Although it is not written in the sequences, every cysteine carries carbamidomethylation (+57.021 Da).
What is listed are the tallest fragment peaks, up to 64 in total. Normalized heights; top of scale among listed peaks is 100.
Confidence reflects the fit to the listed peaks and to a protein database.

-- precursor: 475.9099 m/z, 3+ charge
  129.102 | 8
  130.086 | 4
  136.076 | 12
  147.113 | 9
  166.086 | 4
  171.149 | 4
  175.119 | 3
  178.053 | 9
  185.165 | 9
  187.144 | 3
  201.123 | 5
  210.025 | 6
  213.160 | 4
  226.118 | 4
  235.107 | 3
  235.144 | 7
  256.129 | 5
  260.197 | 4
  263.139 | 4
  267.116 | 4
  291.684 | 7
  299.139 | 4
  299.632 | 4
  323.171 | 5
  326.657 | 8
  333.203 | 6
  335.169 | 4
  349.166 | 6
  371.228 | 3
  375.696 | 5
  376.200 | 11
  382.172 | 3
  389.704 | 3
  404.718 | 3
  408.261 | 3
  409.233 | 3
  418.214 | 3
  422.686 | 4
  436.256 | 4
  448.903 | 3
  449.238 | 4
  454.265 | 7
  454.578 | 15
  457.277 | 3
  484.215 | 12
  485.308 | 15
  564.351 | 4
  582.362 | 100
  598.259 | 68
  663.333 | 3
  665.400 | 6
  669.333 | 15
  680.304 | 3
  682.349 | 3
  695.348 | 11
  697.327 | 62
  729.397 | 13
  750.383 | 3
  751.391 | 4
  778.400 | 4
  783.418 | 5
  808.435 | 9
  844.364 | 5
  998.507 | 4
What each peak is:
ion	m/z
y1-H2O	129.102
y1-NH3	130.086
y1	147.113
int(PQ)	226.118
y2	260.197
y5^2	291.684
b5^2	299.632
int(PPQ)	323.171
b6^2	349.166
y3-NH3	371.228
b7^2	422.686
int(PPQL)	436.256
precursor-CH4SO^3	454.578
b4	484.215
y4	485.308
y5	582.362
b5	598.259
y6-CH4SO	665.400
a6	669.333
b6-NH3	680.304
b6	697.327
y6	729.397
b7	844.364
Putative peptide: RPDDNVM[+15.9949]PPQLK 99%
Formula: C60H100N18O20S | Error: -0.2 ppm | Explained intensity: 65% | Bonds covered: 7 of 11 | Neutral mass: 1424.708 Da

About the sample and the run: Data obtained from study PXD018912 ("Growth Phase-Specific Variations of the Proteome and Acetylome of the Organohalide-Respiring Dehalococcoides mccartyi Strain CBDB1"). The sample material stems from Dehalococcoides mccartyi CBDB1. Experimental condition: strain: CBDB1; material: cells; medium: carbonate-buffered synthetic medium with acetate, hydrogen and 1,2,3-trichlorobenzene. The protease here was trypsin.